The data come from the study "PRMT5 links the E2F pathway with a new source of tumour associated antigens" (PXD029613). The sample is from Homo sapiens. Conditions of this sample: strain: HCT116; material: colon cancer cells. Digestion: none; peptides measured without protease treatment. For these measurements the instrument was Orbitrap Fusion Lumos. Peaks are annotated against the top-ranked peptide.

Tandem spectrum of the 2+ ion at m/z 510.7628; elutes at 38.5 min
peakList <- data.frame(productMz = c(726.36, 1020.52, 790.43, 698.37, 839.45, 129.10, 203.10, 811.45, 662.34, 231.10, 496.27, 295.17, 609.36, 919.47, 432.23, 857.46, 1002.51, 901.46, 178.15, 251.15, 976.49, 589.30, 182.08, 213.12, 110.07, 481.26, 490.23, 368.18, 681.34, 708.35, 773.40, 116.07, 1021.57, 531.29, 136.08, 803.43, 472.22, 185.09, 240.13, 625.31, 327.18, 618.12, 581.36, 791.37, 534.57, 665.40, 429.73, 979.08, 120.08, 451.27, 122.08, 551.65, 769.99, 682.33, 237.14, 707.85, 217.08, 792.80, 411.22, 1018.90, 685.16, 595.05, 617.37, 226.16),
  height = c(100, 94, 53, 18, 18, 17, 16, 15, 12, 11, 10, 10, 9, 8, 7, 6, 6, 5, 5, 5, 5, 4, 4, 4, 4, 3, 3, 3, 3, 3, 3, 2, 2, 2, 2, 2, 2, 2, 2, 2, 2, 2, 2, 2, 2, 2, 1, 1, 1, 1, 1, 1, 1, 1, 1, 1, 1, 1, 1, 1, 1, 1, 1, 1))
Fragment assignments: 110.07 immonium H, 136.08 immonium Y, 182.08 y(1), 203.10 a(2), 231.10 b(2), 237.14 internal-VH, 251.15 internal-HI, 295.17 y(2), 368.18 internal-MVH, 411.22 b(7)-H2O^2+, 432.23 y(3), 472.22 b(4)-H2O, 481.26 internal-MVHI, 490.23 b(4), 496.27 internal-KMVH, 531.29 y(4), 589.30 b(5), 662.34 y(5), 698.37 a(6), 708.35 b(6)-H2O, 726.36 b(6), 773.40 y(6)-NH3, 790.43 y(6), 811.45 a(7), 839.45 b(7), 901.46 y(7)-H2O, 919.47 y(7), 1020.52 precursor
Peptide: TEKMVHIY (prob. 0.99)
Molecular formula: C46H73N11O13S
Matched intensity: 81%